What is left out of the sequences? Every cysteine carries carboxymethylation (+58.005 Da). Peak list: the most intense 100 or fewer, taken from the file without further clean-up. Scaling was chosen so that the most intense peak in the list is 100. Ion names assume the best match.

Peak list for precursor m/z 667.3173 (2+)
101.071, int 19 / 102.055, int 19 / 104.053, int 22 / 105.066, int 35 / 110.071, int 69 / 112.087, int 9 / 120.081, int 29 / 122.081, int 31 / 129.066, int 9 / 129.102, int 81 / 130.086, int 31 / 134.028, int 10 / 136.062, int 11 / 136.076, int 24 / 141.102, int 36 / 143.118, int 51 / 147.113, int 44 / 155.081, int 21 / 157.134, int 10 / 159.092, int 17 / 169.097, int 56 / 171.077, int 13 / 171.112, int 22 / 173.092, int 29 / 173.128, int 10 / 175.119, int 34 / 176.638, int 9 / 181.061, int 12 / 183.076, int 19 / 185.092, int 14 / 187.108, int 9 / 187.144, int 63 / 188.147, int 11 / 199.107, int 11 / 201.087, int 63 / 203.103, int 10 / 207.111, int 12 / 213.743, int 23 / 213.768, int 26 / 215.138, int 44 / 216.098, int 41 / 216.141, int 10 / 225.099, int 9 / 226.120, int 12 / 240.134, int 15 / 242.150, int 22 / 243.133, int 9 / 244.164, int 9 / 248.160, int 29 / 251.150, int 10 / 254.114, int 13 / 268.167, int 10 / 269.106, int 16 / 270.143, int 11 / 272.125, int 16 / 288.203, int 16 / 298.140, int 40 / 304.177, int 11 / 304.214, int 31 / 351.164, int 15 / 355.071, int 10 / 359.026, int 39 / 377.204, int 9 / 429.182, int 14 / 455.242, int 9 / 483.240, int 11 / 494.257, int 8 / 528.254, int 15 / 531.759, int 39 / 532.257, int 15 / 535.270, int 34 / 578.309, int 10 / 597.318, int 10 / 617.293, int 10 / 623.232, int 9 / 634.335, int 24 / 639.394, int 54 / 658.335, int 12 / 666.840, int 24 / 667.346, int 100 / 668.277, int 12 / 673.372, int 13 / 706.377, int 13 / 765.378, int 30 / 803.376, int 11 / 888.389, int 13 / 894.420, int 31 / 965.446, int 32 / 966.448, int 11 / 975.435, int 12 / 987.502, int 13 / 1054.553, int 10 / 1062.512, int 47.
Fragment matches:
147.113	y1
248.160	y2
377.204	y3
535.270	y5
634.335	y6
765.378	y7
894.420	y8
965.446	y9
483.240	y9 2+
1062.512	y10
531.759	y10 2+
201.087	b2
272.125	b3
129.102	y1-H2O
130.086	y1-NH3
183.076	b2-H2O
254.114	b3-H2O
351.164	b4-H2O
102.055	a1
173.092	a2
240.134	AAP internal
298.140	PAE internal
429.182	PAEM internal
104.053	imm. M
532.257	y10 2+ M+1
966.448	y9 M+1
Rank 1: EAAPAEMVSAETK
Match probability: 99%
Could also be: none
Calculated monoisotopic mass: 1332.6231 Da; Mass error: -2.3 ppm; Bonds covered: 10 of 12; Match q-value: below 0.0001; Organism: Callithrix jacchus; Precursor neutral mass: 1332.620 Da

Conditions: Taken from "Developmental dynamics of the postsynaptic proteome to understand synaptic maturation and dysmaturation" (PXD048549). The study's record names Callithrix jacchus and Mus musculus. Sample details: health: normal; time: adult; extract: postsynaptic density fraction. The protease here was trypsin. Instrument = Q Exactive HF-X; fragmentation = HCD.